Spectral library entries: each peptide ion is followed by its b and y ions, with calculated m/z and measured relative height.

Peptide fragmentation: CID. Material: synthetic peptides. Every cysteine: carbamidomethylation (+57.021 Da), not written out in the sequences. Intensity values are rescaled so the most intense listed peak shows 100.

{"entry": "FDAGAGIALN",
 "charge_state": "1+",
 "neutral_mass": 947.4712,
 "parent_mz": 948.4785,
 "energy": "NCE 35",
 "ms2": [[430.266, 3.0, "y4"], [487.287, 5.0, "y5"], [519.220, 1.0, "b6"], [558.325, 3.0, "y6"], [615.346, 7.0, "y7"], [632.304, 35.0, "b7"], [686.383, 12.0, "y8"], [703.341, 45.0, "b8"], [816.425, 100.0, "b9"]]}

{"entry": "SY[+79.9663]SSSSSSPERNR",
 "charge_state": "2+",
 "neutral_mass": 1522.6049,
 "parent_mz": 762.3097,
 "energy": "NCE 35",
 "ms2": [[289.162, 7.0, "y2"], [331.069, 16.0, "b2"], [379.699, 7.0, "y6^2"], [418.101, 13.0, "b3"], [423.215, 17.0, "y7^2"], [445.263, 31.0, "y3"], [466.731, 41.0, "y8^2"], [505.133, 7.0, "b4"], [510.247, 32.0, "y9^2"], [553.763, 79.0, "y10^2"], [574.306, 16.0, "y4"], [592.165, 10.0, "b5"], [597.279, 100.0, "y11^2"], [671.358, 79.0, "y5"], [675.254, 9.0, "b12^2"], [679.197, 5.0, "b6"], [718.794, 8.0, "y12^2"], [845.422, 17.0, "y7"], [853.261, 7.0, "b8"], [932.454, 11.0, "y8"], [1019.486, 1.0, "y9"], [1079.356, 8.0, "b10"], [1235.458, 15.0, "b11"], [1349.500, 31.0, "b12"]]}

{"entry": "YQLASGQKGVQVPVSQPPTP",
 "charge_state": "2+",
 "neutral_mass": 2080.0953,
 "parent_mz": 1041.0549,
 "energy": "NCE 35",
 "ms2": [[314.171, 7.0, "y3"], [411.224, 75.0, "y4"], [516.777, 1.0, "b10^2"], [539.282, 1.0, "y5"], [626.314, 2.0, "y6"], [630.341, 1.0, "b12^2"], [667.377, 1.0, "y13^2"], [748.362, 2.0, "b7"], [803.433, 4.0, "y16^2"], [822.436, 100.0, "y8"], [835.947, 1.0, "b16^2"], [876.457, 6.0, "b8"], [884.473, 3.0, "b17^2"], [895.494, 1.0, "y18^2"], [921.504, 12.0, "y9"], [932.999, 3.0, "b18^2"], [933.479, 2.0, "b9"], [959.523, 8.0, "y19^2"], [1032.547, 5.0, "b10"], [1148.631, 1.0, "y11"], [1160.606, 14.0, "b11"], [1205.652, 3.0, "y12"], [1259.674, 87.0, "b12"], [1333.747, 2.0, "y13"], [1356.727, 2.0, "b13"], [1455.795, 10.0, "b14"], [1518.828, 2.0, "y15"], [1542.828, 5.0, "b15"], [1605.859, 4.0, "y16"], [1670.886, 69.0, "b16"], [1767.939, 3.0, "b17"]]}

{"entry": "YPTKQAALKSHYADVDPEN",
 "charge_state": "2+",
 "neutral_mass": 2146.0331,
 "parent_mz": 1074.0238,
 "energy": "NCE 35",
 "ms2": [[359.156, 8.0, "y3"], [474.183, 3.0, "y4"], [490.266, 1.0, "b4"], [689.362, 2.0, "b6"], [730.388, 1.0, "b13^2"], [759.316, 2.0, "y7"], [760.399, 5.0, "b7"], [787.902, 13.0, "b14^2"], [829.394, 1.0, "y15^2"], [837.436, 14.0, "b15^2"], [873.483, 12.0, "b8"], [893.442, 2.0, "y16^2"], [894.949, 100.0, "b16^2"], [922.379, 2.0, "y8"], [943.966, 5.0, "y17^2"], [1001.578, 8.0, "b9"], [1007.997, 22.0, "b18^2"], [1059.438, 2.0, "y9"], [1088.610, 2.0, "b10"], [1146.470, 7.0, "y10"], [1225.669, 5.0, "b11"], [1274.565, 5.0, "y11"], [1387.649, 3.0, "y12"], [1388.732, 7.0, "b12"], [1458.686, 2.0, "y13"], [1459.769, 7.0, "b13"], [1529.723, 3.0, "y14"], [1574.796, 8.0, "b14"], [1673.865, 9.0, "b15"], [1788.891, 29.0, "b16"]]}

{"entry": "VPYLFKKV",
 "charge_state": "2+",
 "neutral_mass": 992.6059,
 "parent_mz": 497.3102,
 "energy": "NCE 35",
 "ms2": [[197.128, 4.0, "b2"], [246.181, 5.0, "y2"], [261.176, 5.0, "y4^2"], [360.192, 3.0, "b3"], [374.276, 5.0, "y3"], [399.250, 14.0, "y6^2"], [438.771, 42.0, "b7^2"], [447.776, 100.0, "y7^2"], [473.276, 3.0, "b4"], [521.345, 8.0, "y4"], [620.344, 2.0, "b5"], [634.429, 6.0, "y5"], [748.439, 5.0, "b6"], [797.492, 12.0, "y6"], [876.534, 6.0, "b7"], [894.545, 5.0, "y7"]]}

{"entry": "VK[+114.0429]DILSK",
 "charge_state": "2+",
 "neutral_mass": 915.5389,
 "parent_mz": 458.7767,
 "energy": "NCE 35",
 "ms2": [[147.113, 9.0, "y1"], [234.145, 43.0, "y2"], [285.666, 3.0, "b4^2"], [288.174, 2.0, "y5^2"], [342.214, 24.0, "b2"], [347.229, 25.0, "y3"], [385.724, 7.0, "b6^2"], [409.243, 27.0, "y6^2"], [570.325, 14.0, "b4"], [575.340, 100.0, "y5"], [683.409, 38.0, "b5"], [770.441, 22.0, "b6"], [817.478, 22.0, "y6"]]}

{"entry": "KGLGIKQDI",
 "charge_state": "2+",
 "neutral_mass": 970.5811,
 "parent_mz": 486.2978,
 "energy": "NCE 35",
 "ms2": [[186.124, 2.2, "b2"], [247.129, 11.0, "y2"], [299.208, 6.6, "b3"], [337.198, 12.1, "y6^2"], [356.229, 7.7, "b4"], [363.237, 4.4, "b7^2"], [375.187, 8.8, "y3"], [393.740, 2.2, "y7^2"], [420.751, 100.0, "b8^2"], [422.250, 3.3, "y8^2"], [469.313, 50.5, "b5"], [503.282, 19.8, "y4"], [597.408, 31.9, "b6"], [616.366, 4.4, "y5"], [673.388, 14.3, "y6"], [725.467, 9.9, "b7"], [786.472, 6.6, "y7"], [840.494, 5.5, "b8"], [843.493, 39.6, "y8"]]}

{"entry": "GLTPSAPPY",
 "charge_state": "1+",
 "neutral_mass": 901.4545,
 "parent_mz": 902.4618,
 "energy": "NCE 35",
 "ms2": [[279.134, 9.0, "y2"], [376.187, 100.0, "y3"], [447.224, 3.0, "y4"], [527.282, 9.0, "b6"], [624.335, 7.0, "b7"], [631.309, 37.0, "y6"], [721.388, 24.0, "b8"], [732.356, 7.0, "y7"], [845.440, 2.0, "y8"]]}

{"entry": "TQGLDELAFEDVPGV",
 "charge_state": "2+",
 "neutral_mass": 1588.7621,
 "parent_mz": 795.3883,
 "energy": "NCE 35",
 "ms2": [[272.160, 40.0, "y3"], [371.229, 1.0, "y4"], [486.256, 3.0, "y5"], [615.298, 12.0, "y6"], [644.289, 3.0, "b6"], [757.373, 7.0, "b7"], [762.367, 15.0, "y7"], [828.410, 12.0, "b8"], [833.404, 6.0, "y8"], [946.488, 3.0, "y9"], [975.478, 18.0, "b9"], [1104.521, 9.0, "b10"], [1190.558, 2.0, "y11"], [1219.548, 3.0, "b11"], [1318.616, 100.0, "b12"]]}

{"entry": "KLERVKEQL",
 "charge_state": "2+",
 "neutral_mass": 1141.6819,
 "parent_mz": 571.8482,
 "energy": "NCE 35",
 "ms2": [[242.186, 25.0, "b2"], [260.160, 8.3, "y2"], [308.687, 1.7, "y5^2"], [371.229, 16.7, "b3"], [377.750, 6.7, "b6^2"], [386.737, 3.3, "y6^2"], [389.203, 5.0, "y3"], [442.272, 13.3, "b7^2"], [451.259, 15.0, "y7^2"], [506.301, 100.0, "b8^2"], [507.801, 56.7, "y8^2"], [517.298, 16.7, "y4"], [527.330, 16.7, "b4"], [616.366, 6.7, "y5"], [626.398, 21.7, "b5"], [754.493, 88.3, "b6"], [772.468, 25.0, "y6"], [883.536, 68.3, "b7"], [901.510, 45.0, "y7"], [1011.595, 3.3, "b8"], [1014.594, 38.3, "y8"]]}

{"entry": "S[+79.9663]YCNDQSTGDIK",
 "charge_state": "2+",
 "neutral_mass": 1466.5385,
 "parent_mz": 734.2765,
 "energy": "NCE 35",
 "ms2": [[260.197, 49.0, "y2"], [331.069, 23.0, "b2"], [375.224, 29.0, "y3"], [432.245, 48.0, "y4"], [489.230, 3.0, "y9^2"], [491.100, 32.0, "b3"], [533.293, 56.0, "y5"], [569.246, 78.0, "y10^2"], [605.143, 25.0, "b4"], [620.325, 100.0, "y6"], [650.777, 68.0, "y11^2"], [720.169, 12.0, "b5"], [748.384, 35.0, "y7"], [848.228, 24.0, "b6"], [863.411, 35.0, "y8"], [935.260, 9.0, "b7"], [977.453, 80.0, "y9"], [1036.308, 13.0, "b8"], [1093.329, 7.0, "b9"], [1137.484, 38.0, "y10"], [1208.356, 22.0, "b10"], [1321.440, 22.0, "b11"]]}

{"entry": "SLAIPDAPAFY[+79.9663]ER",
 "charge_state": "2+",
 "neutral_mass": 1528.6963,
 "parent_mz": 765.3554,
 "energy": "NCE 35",
 "ms2": [[272.160, 13.0, "b3"], [385.245, 16.0, "b4"], [547.191, 1.0, "y3"], [573.237, 35.0, "y9^2"], [597.324, 1.0, "b6"], [629.779, 9.0, "y10^2"], [665.297, 3.0, "y11^2"], [668.361, 5.0, "b7"], [721.839, 5.0, "y12^2"], [862.349, 10.0, "y6"], [933.387, 4.0, "y7"], [1048.414, 2.0, "y8"], [1145.466, 100.0, "y9"], [1355.592, 2.0, "b12"]]}